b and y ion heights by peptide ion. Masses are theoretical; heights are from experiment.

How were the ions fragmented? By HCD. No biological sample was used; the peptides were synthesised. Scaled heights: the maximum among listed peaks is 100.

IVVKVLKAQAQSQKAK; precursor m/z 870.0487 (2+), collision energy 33
213.160; 70.3 (b2) / 312.228; 36.0 (b3) / 346.245; 45.7 (y3) / 539.392; 100.0 (b5) /
652.476; 37.9 (b6) / 714.438; 37.0 (y13²⁺) / 796.996; 39.2 (b15²⁺) / 959.527; 73.1 (y9) /
1087.622; 92.4 (y10) / 1200.706; 59.0 (y11) / 1299.774; 62.6 (y12)

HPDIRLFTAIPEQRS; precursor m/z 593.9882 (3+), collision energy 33
106.050; 5.5 (y1) / 235.119; 10.4 (b2) / 308.656; 13.2 (y5²⁺) / 310.169; 1.5 (b5²⁺) /
350.146; 3.6 (b3) / 366.711; 0.8 (b6²⁺) / 390.210; 20.5 (y3) / 440.245; 1.5 (b7²⁺) /
490.769; 2.5 (b8²⁺) / 519.252; 3.5 (y4) / 526.288; 8.9 (b9²⁺) / 582.830; 5.9 (b10²⁺) /
616.305; 42.1 (y5) / 631.356; 1.3 (b11²⁺) / 695.878; 1.6 (b12²⁺) / 715.909; 78.0 (y12²⁺) /
729.389; 3.5 (y6) / 773.423; 12.1 (y13²⁺) / 800.426; 4.8 (y7) / 821.949; 100.0 (y14²⁺) /
901.474; 2.7 (y8) / 1048.542; 1.5 (y9) / 1051.568; 3.3 (b9) / 1161.626; 2.0 (y10) /
1164.652; 1.3 (b10)

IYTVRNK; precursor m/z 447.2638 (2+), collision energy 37
147.113; 47.8 (y1) / 261.156; 23.2 (y2) / 277.155; 7.7 (b2) / 617.373; 100.0 (y5) /
780.436; 87.7 (y6)